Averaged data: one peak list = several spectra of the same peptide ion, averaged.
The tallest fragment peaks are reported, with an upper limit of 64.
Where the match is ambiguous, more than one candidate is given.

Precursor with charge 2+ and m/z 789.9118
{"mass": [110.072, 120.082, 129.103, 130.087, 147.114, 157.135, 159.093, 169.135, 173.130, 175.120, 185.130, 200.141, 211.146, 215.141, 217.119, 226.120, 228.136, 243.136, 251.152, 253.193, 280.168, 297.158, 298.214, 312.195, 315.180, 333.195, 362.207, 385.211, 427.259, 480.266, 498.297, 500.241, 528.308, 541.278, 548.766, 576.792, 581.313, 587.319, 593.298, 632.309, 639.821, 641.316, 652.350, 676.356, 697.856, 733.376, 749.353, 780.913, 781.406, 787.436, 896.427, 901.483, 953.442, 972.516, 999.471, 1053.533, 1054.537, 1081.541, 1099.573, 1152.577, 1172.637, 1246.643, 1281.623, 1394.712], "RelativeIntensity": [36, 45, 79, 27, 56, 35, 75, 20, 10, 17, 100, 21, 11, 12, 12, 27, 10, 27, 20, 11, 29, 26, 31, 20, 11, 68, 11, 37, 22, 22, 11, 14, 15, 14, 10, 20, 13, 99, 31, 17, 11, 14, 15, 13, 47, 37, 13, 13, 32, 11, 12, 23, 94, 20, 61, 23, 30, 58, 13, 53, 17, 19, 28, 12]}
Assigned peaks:
147.114  y1
333.195  y2
480.266  y3
581.313  y4
652.350  y5
896.427  y7
953.442  y8
1081.541  y9
541.278  y9^2+
1152.577  y10
576.792  y10^2+
1281.623  y11
641.316  y11^2+
1394.712  y12
697.856  y12^2+
733.376  y13^2+
185.130  b2
298.214  b3
427.259  b4
498.297  b5
1099.573  b11
1246.643  b12
129.103  y1-H2O
130.087  y1-NH3
315.180  y2-H2O
632.309  y11-H2O^2+
157.135  a2
780.913  parent-H2O^2+
200.141  int(AK)
215.141  int(LE-CO)
243.136  int(LE)
385.211  int(ALEA)
120.082  immonium F
159.093  immonium W
Leading candidate: IALEAKGDEATFWK, probability 99%
Calculated mass: 1577.8090 Da | Protein: Anaerobic ribonucleoside-triphosphate reductase (nrdD, P28903) | Residues: 416-429 | Organism: Escherichia coli | Order not fixed by the main ion series: D8-E9

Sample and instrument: This sample is of Escherichia coli origin. The data were collected using HCD fragmentation.